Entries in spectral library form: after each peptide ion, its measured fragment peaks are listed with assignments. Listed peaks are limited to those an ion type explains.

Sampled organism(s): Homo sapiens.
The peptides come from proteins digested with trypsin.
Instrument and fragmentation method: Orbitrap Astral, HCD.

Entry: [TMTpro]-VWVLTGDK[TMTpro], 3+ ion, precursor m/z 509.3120
- (159.09,16) (imm. W)
- (305.21,16) (intact tag)
- (353.70,6) (y4-H2O(2+))
- (362.71,17) (y4(2+))
- (404.28,83) (b1)
- (451.32,55) (y1)
- (562.37,7) (a2)
- (566.35,55) (y2)
- (590.36,82) (b2)
- (623.37,100) (y3)
- (661.43,22) (a3)
- (689.43,79) (b3)
- (724.41,32) (y4)
- (802.52,16) (b4)
Posterior probability: 0.99

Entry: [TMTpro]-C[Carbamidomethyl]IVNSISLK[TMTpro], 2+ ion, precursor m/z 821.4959
- (305.22,59) (intact tag)
- (451.32,64) (y1)
- (465.25,98) (b1)
- (550.34,30) (a2)
- (578.33,100) (b2)
- (651.43,98) (y3)
- (677.40,49) (b3)
- (860.46,48) (b5-H2O)
- (878.47,89) (b5)
- (965.60,65) (y6)
- (973.54,43) (b6-H2O)
- (991.56,57) (b6)
- (1173.67,28) (b8-H2O)
- (1177.76,38) (y8)
Posterior probability: 0.99

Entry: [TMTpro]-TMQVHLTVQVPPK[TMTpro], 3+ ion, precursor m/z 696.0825
- (110.07,100) (imm. H)
- (305.21,29) (intact tag)
- (323.22,19) (y3(2+))
- (451.25,36) (b5(2+))
- (451.32,27) (y1)
- (507.79,17) (b6(2+))
- (548.37,16) (y2)
- (549.31,14) (b7-H2O(2+))
- (558.31,24) (b7(2+))
- (607.85,19) (b8(2+))
- (645.43,61) (y3)
- (665.36,15) (b3)
- (721.41,13) (b10(2+))
- (764.43,34) (b4)
- (766.46,45) (y11-H2O(2+))
Posterior probability: 0.99

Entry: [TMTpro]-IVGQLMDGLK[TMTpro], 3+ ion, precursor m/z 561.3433
- (186.09,22) (internal GQ)
- (305.22,13) (intact tag)
- (390.31,9) (a1)
- (418.30,45) (b1)
- (451.32,99) (y1)
- (517.37,62) (b2)
- (564.41,16) (y2)
- (574.39,24) (b3)
- (621.43,68) (y3)
- (702.45,100) (b4)
- (736.46,51) (y4)
- (787.54,7) (a5)
- (815.53,37) (b5)
- (867.49,8) (y5)
- (1118.63,13) (b8)
Posterior probability: 0.99

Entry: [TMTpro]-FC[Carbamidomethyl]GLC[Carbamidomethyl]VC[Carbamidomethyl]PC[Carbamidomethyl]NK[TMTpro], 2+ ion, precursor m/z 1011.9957
- (120.08,28) (imm. F)
- (424.29,27) (a1)
- (452.28,32) (b1)
- (532.16,19) (internal C[Carbamidomethyl]PC[Carbamidomethyl]N)
- (565.36,25) (y2)
- (584.32,19) (a2)
- (612.31,51) (b2)
- (669.34,16) (b3)
- (725.39,31) (y3)
- (822.44,71) (y4)
- (942.45,33) (b5)
- (982.48,100) (y5)
- (1041.52,14) (b6)
Posterior probability: 0.99